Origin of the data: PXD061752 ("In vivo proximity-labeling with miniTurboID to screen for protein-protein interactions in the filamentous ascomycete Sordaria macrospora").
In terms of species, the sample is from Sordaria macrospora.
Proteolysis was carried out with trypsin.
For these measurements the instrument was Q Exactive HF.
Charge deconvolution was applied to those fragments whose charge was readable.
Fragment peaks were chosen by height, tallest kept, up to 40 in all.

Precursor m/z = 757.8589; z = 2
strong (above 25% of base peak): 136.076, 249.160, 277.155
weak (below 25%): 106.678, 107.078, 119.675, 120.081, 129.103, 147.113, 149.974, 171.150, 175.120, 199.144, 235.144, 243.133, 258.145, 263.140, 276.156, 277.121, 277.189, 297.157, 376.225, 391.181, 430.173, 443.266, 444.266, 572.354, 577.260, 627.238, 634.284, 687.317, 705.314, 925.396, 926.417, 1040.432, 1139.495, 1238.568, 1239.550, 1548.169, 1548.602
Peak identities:
m/z 129.103: y1-H2O
m/z 136.076: Y immonium
m/z 147.113: y1
m/z 171.150: int(VV-CO)
m/z 199.144: int(VV)
m/z 235.144: int(YV-CO)
m/z 249.160: a2
m/z 258.145: y2-H2O
m/z 263.140: int(YV)
m/z 276.156: y2
m/z 277.155: b2
m/z 376.225: b3
m/z 391.181: y3
m/z 430.173: int(AGWD)
m/z 577.260: y4
m/z 634.284: y5
m/z 687.317: y6-H2O
m/z 705.314: y6
m/z 925.396: y8
m/z 1040.432: y9
m/z 1139.495: y10
m/z 1238.568: y11
m/z 1239.550: b11
Call: IYVVDGYAGWDEK (0.99)
Modifications: none; Intensity explained: 83%; Backbone bonds with an ion: 10 of 12; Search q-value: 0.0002; Source protein: Phosphoenolpyruvate carboxykinase (ATP) (SMACR_00695, A0A8S8ZZC0); Protein positions: 156-168; Protein's organism: Sordaria macrospora; Residues whose order the peaks leave open: I1-Y2, G6-Y7